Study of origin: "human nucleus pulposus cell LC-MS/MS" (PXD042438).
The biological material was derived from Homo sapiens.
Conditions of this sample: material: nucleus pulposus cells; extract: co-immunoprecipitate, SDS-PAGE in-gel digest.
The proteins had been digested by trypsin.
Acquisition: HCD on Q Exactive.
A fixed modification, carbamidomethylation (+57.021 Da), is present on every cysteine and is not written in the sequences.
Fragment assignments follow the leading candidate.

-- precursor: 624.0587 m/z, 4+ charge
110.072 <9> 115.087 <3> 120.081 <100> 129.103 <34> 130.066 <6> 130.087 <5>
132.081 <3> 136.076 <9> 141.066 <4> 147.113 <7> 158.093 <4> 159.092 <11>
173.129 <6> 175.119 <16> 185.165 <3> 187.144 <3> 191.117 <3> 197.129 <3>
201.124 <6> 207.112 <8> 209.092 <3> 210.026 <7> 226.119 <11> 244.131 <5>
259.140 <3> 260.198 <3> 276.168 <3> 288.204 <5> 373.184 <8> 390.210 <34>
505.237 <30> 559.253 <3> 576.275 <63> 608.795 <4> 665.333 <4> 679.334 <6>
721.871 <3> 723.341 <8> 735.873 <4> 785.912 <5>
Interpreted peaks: 110.072 = Imm-H, 120.081 = Imm-F, 158.093 = y1-NH3, 159.092 = Imm-W, 173.129 = int(SL-CO), 175.119 = y1, 201.124 = int(SL), 226.119 = b2-H2O, 244.131 = b2, 259.140 = y2-NH3, 276.168 = y2, 373.184 = y3-NH3, 390.210 = y3, 505.237 = y4, 559.253 = y5-NH3, 576.275 = y5, 679.334 = b11^2, 723.341 = y6, 735.873 = b12^2
Match: DKSLFWENSHLLVNSFADNTR (prob. 0.90)
Mods: none
Molecular formula: C111H165N31O35
Error: -1.1 ppm
Protein: ADP-ribosyl cyclase/cyclic ADP-ribose hydrolase 2 (BST1, Q10588)
Protein positions: 104-124
Taxon: Homo sapiens
Residues whose order the peaks leave open: D1-K2, S3-L11, V13-S15